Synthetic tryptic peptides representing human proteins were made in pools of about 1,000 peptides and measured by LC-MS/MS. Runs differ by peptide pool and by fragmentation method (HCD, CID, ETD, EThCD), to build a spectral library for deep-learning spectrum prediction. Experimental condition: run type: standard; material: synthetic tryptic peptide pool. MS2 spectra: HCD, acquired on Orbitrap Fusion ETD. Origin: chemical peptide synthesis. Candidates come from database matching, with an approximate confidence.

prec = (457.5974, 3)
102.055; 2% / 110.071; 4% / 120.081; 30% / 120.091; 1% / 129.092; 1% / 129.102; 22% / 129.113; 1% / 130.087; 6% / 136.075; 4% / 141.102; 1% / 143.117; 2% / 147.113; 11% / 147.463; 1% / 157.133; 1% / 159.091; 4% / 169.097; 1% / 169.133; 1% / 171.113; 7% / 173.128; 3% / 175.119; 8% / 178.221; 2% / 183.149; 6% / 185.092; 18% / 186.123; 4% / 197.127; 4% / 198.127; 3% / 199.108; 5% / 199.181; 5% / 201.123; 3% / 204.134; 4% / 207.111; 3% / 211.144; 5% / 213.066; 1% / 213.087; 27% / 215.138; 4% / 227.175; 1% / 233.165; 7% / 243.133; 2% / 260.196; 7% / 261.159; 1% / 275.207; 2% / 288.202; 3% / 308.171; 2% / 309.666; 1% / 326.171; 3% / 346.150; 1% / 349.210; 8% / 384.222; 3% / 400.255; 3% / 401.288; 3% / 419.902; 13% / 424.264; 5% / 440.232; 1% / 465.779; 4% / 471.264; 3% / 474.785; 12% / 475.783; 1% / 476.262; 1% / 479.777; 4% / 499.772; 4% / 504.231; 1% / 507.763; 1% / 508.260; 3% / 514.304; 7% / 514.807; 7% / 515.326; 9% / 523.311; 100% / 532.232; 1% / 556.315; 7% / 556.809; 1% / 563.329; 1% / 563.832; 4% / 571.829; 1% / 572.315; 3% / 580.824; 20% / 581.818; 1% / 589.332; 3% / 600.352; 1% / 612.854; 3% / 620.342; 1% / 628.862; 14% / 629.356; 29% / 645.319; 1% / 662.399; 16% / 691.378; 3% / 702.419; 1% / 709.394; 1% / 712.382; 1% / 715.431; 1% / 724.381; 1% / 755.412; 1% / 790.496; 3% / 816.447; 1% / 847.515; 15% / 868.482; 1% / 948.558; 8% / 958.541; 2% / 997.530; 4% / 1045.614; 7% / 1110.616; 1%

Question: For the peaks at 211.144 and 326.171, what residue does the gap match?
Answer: The match is aspartate (D): gap 115.027, residue mass 115.027.

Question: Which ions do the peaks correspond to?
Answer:
175.12: y1
288.20: y2
401.29: y3
515.33: y4
662.40: y5
790.50: y6
847.52: y7
424.26: y7²⁺
948.56: y8
474.79: y8²⁺
1045.61: y9
523.31: y9²⁺
349.21: y9³⁺
580.82: y10²⁺
629.36: y11²⁺
419.90: y11³⁺
211.14: b2
326.17: b3
709.39: b7
465.78: y8-H2O²⁺
514.30: y9-H2O²⁺
572.32: y10-NH3²⁺
620.34: y11-H2O²⁺
691.38: b7-H2O
183.15: a2
171.11: int. PT-CO
185.09: int. PD-CO
186.12: int. GK
199.11: int. PT
199.18: int. LI-CO
213.09: int. PD
227.18: int. LI
384.22: int. PTGK
120.08: imm. F
129.11: imm. R
514.81: y9-H2O²⁺ isotope

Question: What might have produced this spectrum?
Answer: IPDPTGKFNLIR [near certain]